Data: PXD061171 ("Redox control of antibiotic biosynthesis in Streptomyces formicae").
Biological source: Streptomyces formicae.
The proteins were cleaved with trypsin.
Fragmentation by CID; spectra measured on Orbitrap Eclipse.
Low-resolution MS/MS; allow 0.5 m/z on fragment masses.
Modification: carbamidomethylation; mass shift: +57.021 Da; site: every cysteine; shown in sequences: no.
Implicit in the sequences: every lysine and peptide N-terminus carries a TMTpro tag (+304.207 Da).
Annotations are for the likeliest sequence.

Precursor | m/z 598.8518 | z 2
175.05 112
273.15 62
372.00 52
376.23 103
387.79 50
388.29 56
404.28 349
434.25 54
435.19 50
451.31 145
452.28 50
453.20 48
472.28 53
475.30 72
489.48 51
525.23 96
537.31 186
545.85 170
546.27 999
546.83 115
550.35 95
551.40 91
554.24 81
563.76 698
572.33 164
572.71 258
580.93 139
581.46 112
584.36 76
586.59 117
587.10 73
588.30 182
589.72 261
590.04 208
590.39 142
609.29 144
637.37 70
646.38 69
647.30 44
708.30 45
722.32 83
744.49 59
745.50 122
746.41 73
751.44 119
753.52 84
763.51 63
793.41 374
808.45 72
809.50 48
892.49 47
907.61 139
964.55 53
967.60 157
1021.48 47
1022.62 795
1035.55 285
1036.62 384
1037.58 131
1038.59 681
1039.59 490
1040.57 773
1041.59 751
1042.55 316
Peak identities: 175.05 y1 +R, 609.29 y5, 722.32 y6 +L, 793.41 y7 +A, 404.28 b1 +V, 475.30 b2 +A, 588.30 b3 +L, 751.44 b4 +Y, 808.45 b5 +G, 907.61 b6 +V, 1022.62 b7 +D, 273.15 y2-NH3, 376.23 a1, 589.72 p-H2O²⁺, 809.50 b5+i
Proposed peptides:
  VALYGVDR | near certain
Mods: only the fixed ones | Precursor mass error: +0.4 ppm | From protein: Formate acetyltransferase (KY5_3395c, A0A291QAA0) | Protein's organism: Streptomyces formicae